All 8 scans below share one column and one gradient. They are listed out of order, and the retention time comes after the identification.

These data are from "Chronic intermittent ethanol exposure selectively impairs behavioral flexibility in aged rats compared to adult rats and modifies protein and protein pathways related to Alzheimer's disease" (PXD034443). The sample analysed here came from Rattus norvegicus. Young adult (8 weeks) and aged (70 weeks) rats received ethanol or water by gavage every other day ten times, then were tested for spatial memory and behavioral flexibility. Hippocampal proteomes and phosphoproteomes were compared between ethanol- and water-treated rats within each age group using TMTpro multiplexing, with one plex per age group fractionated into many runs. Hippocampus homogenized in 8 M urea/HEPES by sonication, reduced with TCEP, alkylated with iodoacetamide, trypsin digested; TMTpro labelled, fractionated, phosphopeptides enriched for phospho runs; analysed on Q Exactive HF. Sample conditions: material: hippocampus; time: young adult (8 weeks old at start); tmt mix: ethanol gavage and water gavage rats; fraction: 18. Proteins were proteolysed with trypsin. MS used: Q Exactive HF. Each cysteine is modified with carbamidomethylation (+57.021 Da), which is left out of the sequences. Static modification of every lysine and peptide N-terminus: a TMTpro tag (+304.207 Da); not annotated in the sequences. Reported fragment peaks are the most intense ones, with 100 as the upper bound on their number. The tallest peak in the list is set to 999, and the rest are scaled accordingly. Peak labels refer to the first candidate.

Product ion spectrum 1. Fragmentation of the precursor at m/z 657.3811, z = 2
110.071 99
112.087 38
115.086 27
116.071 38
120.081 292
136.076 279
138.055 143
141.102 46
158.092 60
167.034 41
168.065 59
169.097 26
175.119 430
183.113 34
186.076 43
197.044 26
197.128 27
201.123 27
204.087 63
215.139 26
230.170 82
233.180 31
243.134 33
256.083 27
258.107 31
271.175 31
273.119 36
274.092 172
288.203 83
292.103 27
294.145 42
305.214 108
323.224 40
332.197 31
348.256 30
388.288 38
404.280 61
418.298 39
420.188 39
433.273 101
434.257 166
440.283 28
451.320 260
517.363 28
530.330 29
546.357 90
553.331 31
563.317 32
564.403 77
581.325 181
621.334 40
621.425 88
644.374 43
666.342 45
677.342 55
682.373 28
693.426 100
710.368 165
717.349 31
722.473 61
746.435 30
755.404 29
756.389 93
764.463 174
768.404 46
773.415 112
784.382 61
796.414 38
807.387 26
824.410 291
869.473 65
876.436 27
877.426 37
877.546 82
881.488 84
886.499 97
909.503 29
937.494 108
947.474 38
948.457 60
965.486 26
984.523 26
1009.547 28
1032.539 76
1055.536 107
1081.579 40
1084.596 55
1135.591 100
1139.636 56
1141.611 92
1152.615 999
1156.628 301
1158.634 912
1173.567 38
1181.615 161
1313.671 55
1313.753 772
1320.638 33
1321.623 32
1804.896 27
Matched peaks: [(175.119, "y1 +R"), (621.334, "y5"), (768.404, "y6 +F"), (881.488, "y7 +L"), (433.273, "b1 +Q"), (546.357, "b2 +L"), (693.426, "b3 +F"), (764.463, "b4 +A"), (877.546, "b5 +L"), (1139.636, "b7 +FD"), (158.092, "y1-NH3"), (273.119, "y2-NH3"), (420.188, "y3-NH3"), (1313.753, "prec"), (112.087, "Imm-R-NH3"), (120.081, "Imm-F"), (305.214, "cleaved tag")]
ID: QLFALFDR
Confidence in the match: almost certain, 99%
Elution time: 88.8 minutes

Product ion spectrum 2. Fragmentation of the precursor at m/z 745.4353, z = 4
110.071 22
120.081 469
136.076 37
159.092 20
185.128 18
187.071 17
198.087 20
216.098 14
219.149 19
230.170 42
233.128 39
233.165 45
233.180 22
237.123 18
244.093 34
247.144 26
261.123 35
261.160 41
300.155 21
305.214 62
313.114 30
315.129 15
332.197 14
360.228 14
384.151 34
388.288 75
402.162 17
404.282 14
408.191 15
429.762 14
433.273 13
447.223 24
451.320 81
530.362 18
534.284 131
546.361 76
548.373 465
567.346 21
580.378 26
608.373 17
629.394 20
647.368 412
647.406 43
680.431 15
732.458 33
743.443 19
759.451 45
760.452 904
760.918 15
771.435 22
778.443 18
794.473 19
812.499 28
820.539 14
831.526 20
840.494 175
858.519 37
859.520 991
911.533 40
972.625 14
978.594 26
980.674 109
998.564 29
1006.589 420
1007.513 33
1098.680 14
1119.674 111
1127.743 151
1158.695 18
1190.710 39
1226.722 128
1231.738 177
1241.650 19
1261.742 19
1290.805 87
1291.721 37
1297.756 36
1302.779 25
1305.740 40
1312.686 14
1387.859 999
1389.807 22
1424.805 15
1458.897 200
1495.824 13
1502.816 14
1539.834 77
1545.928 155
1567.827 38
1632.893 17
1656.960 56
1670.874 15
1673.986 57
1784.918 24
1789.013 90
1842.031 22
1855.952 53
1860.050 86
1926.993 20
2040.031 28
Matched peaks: [(451.320, "y1 +K"), (548.373, "y2 +P"), (980.674, "y3 +K"), (1127.743, "y4 +F"), (1290.805, "y5 +Y"), (1387.859, "y6 +P"), (1458.897, "y7 +A"), (1545.928, "y8 +S"), (1673.986, "y9 +Q"), (1789.013, "y10 +D"), (1860.050, "y11 +A"), (534.284, "b2 +ND"), (647.368, "b3 +L"), (760.452, "b4 +I"), (859.520, "b5 +V"), (1006.589, "b6 +F"), (1119.674, "b7 +L"), (1190.710, "b8 +A"), (1305.740, "b9 +D"), (530.362, "y2-H2O"), (1656.960, "y9-NH3"), (1842.031, "y11-H2O"), (1502.816, "b11-H2O"), (732.458, "a4"), (831.526, "a5"), (978.594, "a6"), (185.128, "internal-LA"), (187.071, "internal-AD"), (198.087, "internal-QS-H2O"), (216.098, "internal-QS"), (219.149, "internal-VF-CO"), (233.128, "internal-PY-CO"), (233.165, "internal-FL-CO"), (244.093, "internal-DQ"), (247.144, "internal-VF"), (261.123, "internal-PY"), (261.160, "internal-FL"), (300.155, "internal-LAD"), (315.129, "internal-ADQ"), (332.197, "internal-FLA"), (360.228, "internal-IVF"), (402.162, "internal-ADQS"), (408.191, "internal-PYF"), (447.223, "internal-FLAD"), (580.378, "internal-FK"), (743.443, "internal-YFK"), (840.494, "internal-PYFK"), (120.081, "Imm-F"), (136.076, "Imm-Y"), (305.214, "cleaved tag")]
ID: NDLIVFLADQSAPYFKPK
Confidence in the match: almost certain, 99%
Elution time: 95.9 minutes

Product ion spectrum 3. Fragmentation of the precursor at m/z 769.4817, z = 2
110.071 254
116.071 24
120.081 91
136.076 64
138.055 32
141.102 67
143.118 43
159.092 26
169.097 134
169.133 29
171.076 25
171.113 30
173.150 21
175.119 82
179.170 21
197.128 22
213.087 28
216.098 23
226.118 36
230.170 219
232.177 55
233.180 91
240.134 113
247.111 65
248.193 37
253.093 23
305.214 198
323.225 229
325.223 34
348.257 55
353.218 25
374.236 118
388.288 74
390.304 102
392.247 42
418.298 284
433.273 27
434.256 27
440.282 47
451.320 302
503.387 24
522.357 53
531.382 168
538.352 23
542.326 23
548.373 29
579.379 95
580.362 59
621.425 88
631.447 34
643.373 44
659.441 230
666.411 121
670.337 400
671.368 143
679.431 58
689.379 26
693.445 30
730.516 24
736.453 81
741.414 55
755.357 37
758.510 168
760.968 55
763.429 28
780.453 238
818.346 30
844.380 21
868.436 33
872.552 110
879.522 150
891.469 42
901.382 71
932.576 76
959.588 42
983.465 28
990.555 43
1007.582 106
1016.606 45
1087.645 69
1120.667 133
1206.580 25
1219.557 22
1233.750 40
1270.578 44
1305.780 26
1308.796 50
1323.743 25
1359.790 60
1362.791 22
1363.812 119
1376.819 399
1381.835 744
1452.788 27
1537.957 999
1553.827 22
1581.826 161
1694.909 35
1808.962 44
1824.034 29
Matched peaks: [(451.320, "y1 +K"), (522.357, "y2 +A"), (579.379, "y3 +G"), (666.411, "y4 +S"), (780.453, "y5 +N"), (879.522, "y6 +V"), (1007.582, "y7 +Q"), (1120.667, "y8 +L"), (418.298, "b1 +L"), (531.382, "b2 +L"), (659.441, "b3 +Q"), (758.510, "b4 +V"), (872.552, "b5 +N"), (959.588, "b6 +S"), (1016.606, "b7 +G"), (1087.645, "b8 +A"), (763.429, "y5-NH3"), (990.555, "y7-NH3"), (390.304, "a1"), (503.387, "a2"), (631.447, "a3"), (730.516, "a4"), (760.968, "prec-NH3++"), (1537.957, "prec"), (216.098, "internal-SGA"), (305.214, "cleaved tag")]
ID: LLQVNSGAK
Confidence in the match: almost certain, 99%
Elution time: 58.0 minutes

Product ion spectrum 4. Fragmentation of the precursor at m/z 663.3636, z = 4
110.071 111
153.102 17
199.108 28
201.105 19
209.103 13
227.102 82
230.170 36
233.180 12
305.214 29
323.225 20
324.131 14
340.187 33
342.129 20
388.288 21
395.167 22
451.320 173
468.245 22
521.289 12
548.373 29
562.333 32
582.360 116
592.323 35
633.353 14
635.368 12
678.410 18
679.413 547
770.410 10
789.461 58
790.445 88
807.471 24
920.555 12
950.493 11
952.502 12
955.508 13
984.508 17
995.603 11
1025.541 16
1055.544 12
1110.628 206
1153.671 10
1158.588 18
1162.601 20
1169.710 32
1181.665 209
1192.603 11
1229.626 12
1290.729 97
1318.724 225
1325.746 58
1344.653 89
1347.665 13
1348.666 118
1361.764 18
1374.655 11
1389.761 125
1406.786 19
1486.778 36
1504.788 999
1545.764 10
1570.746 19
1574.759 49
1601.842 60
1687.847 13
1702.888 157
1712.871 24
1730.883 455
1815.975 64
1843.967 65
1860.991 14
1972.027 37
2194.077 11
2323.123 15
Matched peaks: [(451.320, "y1 +K"), (582.360, "y2 +M"), (679.413, "y3 +P"), (807.471, "y4 +Q"), (920.555, "y5 +I"), (995.603, "b3 +EKE"), (1110.628, "b4 +D"), (1181.665, "b5 +A"), (1318.724, "b6 +H"), (1389.761, "b7 +A"), (1504.788, "b8 +D"), (1601.842, "b9 +P"), (1730.883, "b10 +E"), (1843.967, "b11 +I"), (1972.027, "b12 +Q"), (789.461, "y4-H2O"), (790.445, "y4-NH3"), (1486.778, "b8-H2O"), (1712.871, "b10-H2O"), (1153.671, "a5"), (1290.729, "a6"), (1361.764, "a7"), (1702.888, "a10"), (1815.975, "a11"), (199.108, "internal-PE-CO"), (209.103, "internal-AH"), (227.102, "internal-PE"), (324.131, "internal-DAH"), (340.187, "internal-PEI"), (342.129, "internal-DPE"), (395.167, "internal-DAHA"), (468.245, "internal-PEIQ"), (110.071, "Imm-H"), (305.214, "cleaved tag")]
ID: EKEDAHADPEIQPMK
Confidence in the match: almost certain, 99%
Elution time: 41.0 minutes

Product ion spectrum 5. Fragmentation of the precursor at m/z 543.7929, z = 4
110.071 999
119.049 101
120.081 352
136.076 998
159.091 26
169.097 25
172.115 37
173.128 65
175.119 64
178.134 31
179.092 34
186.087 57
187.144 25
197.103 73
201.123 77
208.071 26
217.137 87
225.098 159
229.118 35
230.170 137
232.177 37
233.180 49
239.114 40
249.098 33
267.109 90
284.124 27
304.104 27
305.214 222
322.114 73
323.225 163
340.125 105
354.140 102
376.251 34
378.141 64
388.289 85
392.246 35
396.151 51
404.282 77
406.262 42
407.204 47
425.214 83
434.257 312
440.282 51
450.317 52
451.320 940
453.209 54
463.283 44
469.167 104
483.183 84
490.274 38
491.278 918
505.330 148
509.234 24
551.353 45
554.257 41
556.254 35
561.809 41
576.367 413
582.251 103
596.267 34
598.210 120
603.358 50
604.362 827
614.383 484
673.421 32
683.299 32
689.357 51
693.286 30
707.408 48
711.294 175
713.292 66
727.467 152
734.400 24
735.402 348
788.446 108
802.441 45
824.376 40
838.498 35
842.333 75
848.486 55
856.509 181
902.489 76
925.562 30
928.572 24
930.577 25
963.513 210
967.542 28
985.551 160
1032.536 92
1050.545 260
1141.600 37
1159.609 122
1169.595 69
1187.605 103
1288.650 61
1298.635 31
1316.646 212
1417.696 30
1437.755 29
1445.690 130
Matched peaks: [(451.320, "y1 +K"), (614.383, "y2 +Y"), (727.467, "y3 +L"), (856.509, "y4 +E"), (985.551, "y5 +E"), (561.809, "y6++ +H"), (1437.755, "y9 +LDS"), (434.257, "b1 +E"), (491.278, "b2 +G"), (604.362, "b3 +L"), (735.402, "b4 +M"), (848.486, "b5 +L"), (963.513, "b6 +D"), (1050.545, "b7 +S"), (1187.605, "b8 +H"), (1316.646, "b9 +E"), (1445.690, "b10 +E"), (838.498, "y4-H2O"), (967.542, "y5-H2O"), (1032.536, "b7-H2O"), (1169.595, "b8-H2O"), (1298.635, "b9-H2O"), (406.262, "a1"), (463.283, "a2"), (576.367, "a3"), (707.408, "a4"), (1159.609, "a8"), (1288.650, "a9"), (1417.696, "a10"), (197.103, "internal-SH-CO"), (201.123, "internal-LD-CO"), (225.098, "internal-SH"), (229.118, "internal-LD"), (239.114, "internal-HE-CO"), (249.098, "internal-HE-H2O"), (267.109, "internal-HE"), (322.114, "internal-DSH-H2O"), (340.125, "internal-DSH"), (354.140, "internal-SHE"), (378.141, "internal-HEE-H2O"), (396.151, "internal-HEE"), (453.209, "internal-LDSH"), (469.167, "internal-DSHE"), (483.183, "internal-SHEE"), (509.234, "internal-HEEL"), (110.071, "Imm-H"), (136.076, "Imm-Y"), (305.214, "cleaved tag")]
ID: EGLMLDSHEELYK
Confidence in the match: almost certain, 99%
Elution time: 63.6 minutes

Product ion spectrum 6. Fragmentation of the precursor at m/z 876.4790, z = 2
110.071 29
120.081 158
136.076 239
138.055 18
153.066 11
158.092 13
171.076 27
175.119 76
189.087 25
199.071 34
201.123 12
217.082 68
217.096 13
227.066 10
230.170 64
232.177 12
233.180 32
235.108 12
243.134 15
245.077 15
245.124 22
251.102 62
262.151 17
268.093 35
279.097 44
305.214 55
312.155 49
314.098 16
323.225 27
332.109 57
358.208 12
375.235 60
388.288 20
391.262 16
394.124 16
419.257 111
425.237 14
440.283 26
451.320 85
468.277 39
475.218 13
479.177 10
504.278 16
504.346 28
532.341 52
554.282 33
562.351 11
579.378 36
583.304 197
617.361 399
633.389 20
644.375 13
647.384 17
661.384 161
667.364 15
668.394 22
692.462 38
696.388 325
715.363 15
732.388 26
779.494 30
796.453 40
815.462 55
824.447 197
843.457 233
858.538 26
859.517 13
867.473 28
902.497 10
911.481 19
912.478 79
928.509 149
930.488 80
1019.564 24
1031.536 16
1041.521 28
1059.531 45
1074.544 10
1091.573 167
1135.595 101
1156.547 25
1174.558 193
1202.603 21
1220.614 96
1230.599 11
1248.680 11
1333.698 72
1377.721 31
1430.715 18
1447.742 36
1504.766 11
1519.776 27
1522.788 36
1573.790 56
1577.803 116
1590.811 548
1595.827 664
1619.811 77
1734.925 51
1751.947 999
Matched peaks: [(175.119, "y1 +R"), (262.151, "y2 +S"), (375.235, "y3 +I"), (504.278, "y4 +E"), (617.361, "y5 +L"), (732.388, "y6 +D"), (928.509, "y8 +PV"), (1091.573, "y9 +Y"), (1220.614, "y10 +E"), (1333.698, "y11 +I"), (419.257, "b1 +N"), (532.341, "b2 +I"), (661.384, "b3 +E"), (824.447, "b4 +Y"), (1135.595, "b7 +PVD"), (1248.680, "b8 +L"), (1377.721, "b9 +E"), (158.092, "y1-NH3"), (245.124, "y2-NH3"), (358.208, "y3-NH3"), (715.363, "y6-NH3"), (911.481, "y8-NH3"), (1074.544, "y9-NH3"), (1202.603, "y10-H2O"), (391.262, "a1"), (504.346, "a2"), (633.389, "a3"), (796.453, "a4"), (867.473, "prec-H2O++"), (1751.947, "prec"), (312.155, "internal-PVD"), (425.237, "internal-PVDL"), (475.218, "internal-YPVD"), (554.282, "internal-PVDLE"), (667.364, "internal-PVDLEI"), (136.076, "Imm-Y"), (305.214, "cleaved tag")]
ID: NIEYPVDLEISR
Confidence in the match: almost certain, 99%
Elution time: 76.0 minutes

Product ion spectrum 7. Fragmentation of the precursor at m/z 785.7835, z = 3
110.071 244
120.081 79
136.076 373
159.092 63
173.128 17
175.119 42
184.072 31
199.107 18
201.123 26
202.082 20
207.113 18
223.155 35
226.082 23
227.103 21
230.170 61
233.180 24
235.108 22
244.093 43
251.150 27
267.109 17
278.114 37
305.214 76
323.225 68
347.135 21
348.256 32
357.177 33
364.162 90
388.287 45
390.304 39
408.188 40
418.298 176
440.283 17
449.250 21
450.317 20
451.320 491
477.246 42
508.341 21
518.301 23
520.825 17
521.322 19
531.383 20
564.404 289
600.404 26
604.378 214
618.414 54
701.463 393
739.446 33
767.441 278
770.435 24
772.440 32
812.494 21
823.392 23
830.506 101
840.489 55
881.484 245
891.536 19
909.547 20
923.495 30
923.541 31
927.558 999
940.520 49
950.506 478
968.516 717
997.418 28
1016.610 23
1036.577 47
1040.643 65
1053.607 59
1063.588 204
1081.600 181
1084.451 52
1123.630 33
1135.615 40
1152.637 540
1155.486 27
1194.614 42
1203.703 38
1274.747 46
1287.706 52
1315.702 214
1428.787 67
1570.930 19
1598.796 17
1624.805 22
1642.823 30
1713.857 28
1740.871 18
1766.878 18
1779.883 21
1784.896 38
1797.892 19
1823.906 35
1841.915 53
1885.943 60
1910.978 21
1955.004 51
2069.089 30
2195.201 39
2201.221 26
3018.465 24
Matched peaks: [(451.320, "y1 +K"), (564.404, "y2 +I"), (701.463, "y3 +H"), (830.506, "y4 +E"), (927.558, "y5 +P"), (1040.643, "y6 +I"), (520.825, "y6++"), (1203.703, "y7 +Y"), (1274.747, "y8 +A"), (418.298, "b1 +L"), (604.378, "b2 +W"), (767.441, "b3 +Y"), (881.484, "b4 +N"), (968.516, "b5 +S"), (1081.600, "b6 +I"), (1152.637, "b7 +A"), (1315.702, "b8 +Y"), (1428.787, "b9 +I"), (812.494, "y4-H2O"), (909.547, "y5-H2O"), (950.506, "b5-H2O"), (1063.588, "b6-H2O"), (1135.615, "b7-NH3"), (390.304, "a1"), (739.446, "a3"), (940.520, "a5"), (1053.607, "a6"), (1287.706, "a8"), (173.128, "internal-SI-CO"), (184.072, "internal-NS-H2O"), (199.107, "internal-PE-CO"), (201.123, "internal-SI"), (202.082, "internal-NS"), (207.113, "internal-AY-CO"), (223.155, "internal-HI-CO"), (227.103, "internal-PE"), (235.108, "internal-AY"), (251.150, "internal-HI"), (267.109, "internal-EH"), (278.114, "internal-YN"), (364.162, "internal-PEH"), (477.246, "internal-IPEH"), (110.071, "Imm-H"), (136.076, "Imm-Y"), (159.092, "Imm-W"), (305.214, "cleaved tag"), (521.322, "y6++ iso1")]
ID: LWYNSIAYIPEHIK
Confidence in the match: almost certain, 99%
Elution time: 86.0 minutes

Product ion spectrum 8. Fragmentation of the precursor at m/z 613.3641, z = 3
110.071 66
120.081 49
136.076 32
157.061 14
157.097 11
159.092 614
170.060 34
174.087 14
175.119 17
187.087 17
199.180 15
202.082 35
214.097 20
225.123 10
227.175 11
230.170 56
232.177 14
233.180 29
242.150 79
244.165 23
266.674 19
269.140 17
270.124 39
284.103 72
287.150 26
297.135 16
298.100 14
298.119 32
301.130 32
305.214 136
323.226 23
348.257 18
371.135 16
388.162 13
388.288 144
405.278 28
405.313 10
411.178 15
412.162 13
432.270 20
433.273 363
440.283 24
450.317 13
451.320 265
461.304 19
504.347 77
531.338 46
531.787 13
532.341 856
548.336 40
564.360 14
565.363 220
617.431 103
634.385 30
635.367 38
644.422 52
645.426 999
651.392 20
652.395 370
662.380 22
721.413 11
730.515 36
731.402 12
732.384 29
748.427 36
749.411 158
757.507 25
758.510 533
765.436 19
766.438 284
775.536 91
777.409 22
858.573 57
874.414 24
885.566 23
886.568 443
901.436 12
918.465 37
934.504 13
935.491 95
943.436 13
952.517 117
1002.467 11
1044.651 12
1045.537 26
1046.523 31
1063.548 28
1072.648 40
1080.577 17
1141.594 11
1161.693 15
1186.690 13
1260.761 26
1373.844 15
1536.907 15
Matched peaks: [(451.320, "y1 +K"), (565.363, "y2 +N"), (652.395, "y3 +S"), (766.438, "y4 +N"), (952.517, "y5 +W"), (1080.577, "y6 +Q"), (433.273, "b1 +Q"), (532.341, "b2 +V"), (645.426, "b3 +I"), (758.510, "b4 +L"), (886.568, "b5 +Q"), (1072.648, "b6 +W"), (1186.690, "b7 +N"), (548.336, "y2-NH3"), (634.385, "y3-H2O"), (635.367, "y3-NH3"), (748.427, "y4-H2O"), (749.411, "y4-NH3"), (934.504, "y5-H2O"), (935.491, "y5-NH3"), (1063.548, "y6-NH3"), (531.787, "y6-H2O++"), (405.278, "a1"), (504.347, "a2"), (617.431, "a3"), (730.515, "a4"), (858.573, "a5"), (1044.651, "a6"), (174.087, "internal-NS-CO"), (199.180, "internal-IL-CO"), (202.082, "internal-NS"), (227.175, "internal-IL"), (242.150, "internal-LQ"), (301.130, "internal-WN"), (388.162, "internal-WNS"), (159.092, "Imm-W"), (305.214, "cleaved tag")]
ID: QVILQWNSNK
Confidence in the match: almost certain, 99%
Elution time: 69.6 minutes